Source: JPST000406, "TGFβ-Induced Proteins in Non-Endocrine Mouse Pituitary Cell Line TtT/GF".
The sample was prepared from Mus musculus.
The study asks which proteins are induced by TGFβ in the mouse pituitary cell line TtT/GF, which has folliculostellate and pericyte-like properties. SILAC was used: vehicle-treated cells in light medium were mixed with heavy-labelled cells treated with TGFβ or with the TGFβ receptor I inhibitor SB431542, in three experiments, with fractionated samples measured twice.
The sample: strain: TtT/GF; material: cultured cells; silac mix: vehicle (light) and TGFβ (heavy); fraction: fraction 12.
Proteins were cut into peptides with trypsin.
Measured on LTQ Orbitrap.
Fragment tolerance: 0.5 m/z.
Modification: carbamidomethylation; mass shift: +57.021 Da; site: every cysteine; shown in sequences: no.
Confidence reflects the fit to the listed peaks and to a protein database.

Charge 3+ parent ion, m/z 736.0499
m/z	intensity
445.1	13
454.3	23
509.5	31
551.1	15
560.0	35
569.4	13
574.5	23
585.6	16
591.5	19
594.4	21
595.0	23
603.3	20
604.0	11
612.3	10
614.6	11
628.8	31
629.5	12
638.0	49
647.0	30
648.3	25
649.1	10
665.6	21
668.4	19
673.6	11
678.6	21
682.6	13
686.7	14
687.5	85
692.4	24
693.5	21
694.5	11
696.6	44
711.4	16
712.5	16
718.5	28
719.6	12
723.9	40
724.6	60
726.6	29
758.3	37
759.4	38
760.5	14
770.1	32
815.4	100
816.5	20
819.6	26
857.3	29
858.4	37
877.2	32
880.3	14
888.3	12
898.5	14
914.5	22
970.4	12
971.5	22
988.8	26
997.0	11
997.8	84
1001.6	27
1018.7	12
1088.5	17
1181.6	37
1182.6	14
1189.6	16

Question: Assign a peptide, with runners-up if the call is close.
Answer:
1. LVSNHSLHETSSVFVDSLTK(+6) [99%]

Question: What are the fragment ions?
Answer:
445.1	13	unassigned
454.3	23	y4
509.5	31	b9^2+
551.1	15	unassigned
560.0	35	b10^2+
569.4	13	y5
574.5	23	unassigned
585.6	16	unassigned
591.5	19	unassigned
594.4	21	b11-H2O^2+
595.0	23	unassigned
603.3	20	b11^2+
604.0	11	unassigned
612.3	10	unassigned
614.6	11	unassigned
628.8	31	unassigned
629.5	12	unassigned
638.0	49	b12-H2O^2+ or b6
647.0	30	b12^2+
648.3	25	unassigned
649.1	10	unassigned
665.6	21	unassigned
668.4	19	y6
673.6	11	unassigned
678.6	21	unassigned
682.6	13	unassigned
686.7	14	unassigned
687.5	85	unassigned
692.4	24	unassigned
693.5	21	unassigned
694.5	11	unassigned
696.6	44	b13^2+
711.4	16	unassigned
712.5	16	unassigned
718.5	28	unassigned
719.6	12	unassigned
723.9	40	unassigned
724.6	60	unassigned
726.6	29	unassigned
758.3	37	unassigned
759.4	38	unassigned
760.5	14	unassigned
770.1	32	b14^2+
815.4	100	y7
816.5	20	y7 isotope
819.6	26	b15^2+ or y15-H2O^2+
857.3	29	unassigned
858.4	37	unassigned
877.2	32	b16^2+
880.3	14	unassigned
888.3	12	unassigned
898.5	14	unassigned
914.5	22	y8
970.4	12	unassigned
971.5	22	unassigned
988.8	26	unassigned
997.0	11	unassigned
997.8	84	y18^2+
1001.6	27	y9
1018.7	12	unassigned
1088.5	17	y10
1181.6	37	unassigned
1182.6	14	unassigned
1189.6	16	y11

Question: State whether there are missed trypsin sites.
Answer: Missed sites: 0.

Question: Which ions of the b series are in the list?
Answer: b9, b10, b11, b12, b13, b14 and b16.